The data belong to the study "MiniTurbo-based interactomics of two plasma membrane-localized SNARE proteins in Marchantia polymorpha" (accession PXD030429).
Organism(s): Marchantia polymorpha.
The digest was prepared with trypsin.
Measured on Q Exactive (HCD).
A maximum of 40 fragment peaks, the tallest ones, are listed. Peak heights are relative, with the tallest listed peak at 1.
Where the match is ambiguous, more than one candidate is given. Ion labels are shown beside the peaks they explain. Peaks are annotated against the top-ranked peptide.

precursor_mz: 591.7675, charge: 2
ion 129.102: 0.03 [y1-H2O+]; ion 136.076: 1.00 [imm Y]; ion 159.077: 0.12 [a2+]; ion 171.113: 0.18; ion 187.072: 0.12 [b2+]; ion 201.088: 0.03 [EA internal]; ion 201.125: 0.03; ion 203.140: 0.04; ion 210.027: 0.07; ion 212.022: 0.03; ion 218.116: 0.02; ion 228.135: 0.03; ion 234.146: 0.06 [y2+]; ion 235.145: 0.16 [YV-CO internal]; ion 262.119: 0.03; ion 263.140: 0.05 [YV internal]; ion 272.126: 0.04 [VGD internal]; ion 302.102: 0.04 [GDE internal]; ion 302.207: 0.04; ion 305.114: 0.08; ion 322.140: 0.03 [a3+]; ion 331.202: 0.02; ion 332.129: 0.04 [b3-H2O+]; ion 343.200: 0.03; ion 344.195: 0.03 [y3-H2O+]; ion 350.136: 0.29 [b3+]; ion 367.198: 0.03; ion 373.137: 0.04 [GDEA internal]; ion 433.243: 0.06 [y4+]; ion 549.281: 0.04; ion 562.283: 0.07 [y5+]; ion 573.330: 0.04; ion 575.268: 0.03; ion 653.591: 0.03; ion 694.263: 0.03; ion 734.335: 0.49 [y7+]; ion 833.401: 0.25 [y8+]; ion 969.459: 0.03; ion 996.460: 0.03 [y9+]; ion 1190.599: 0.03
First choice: DAYVGDEAQSK [0.99]
Modifications: none
Matched intensity: 78%
Backbone bonds with an ion: 6 of 10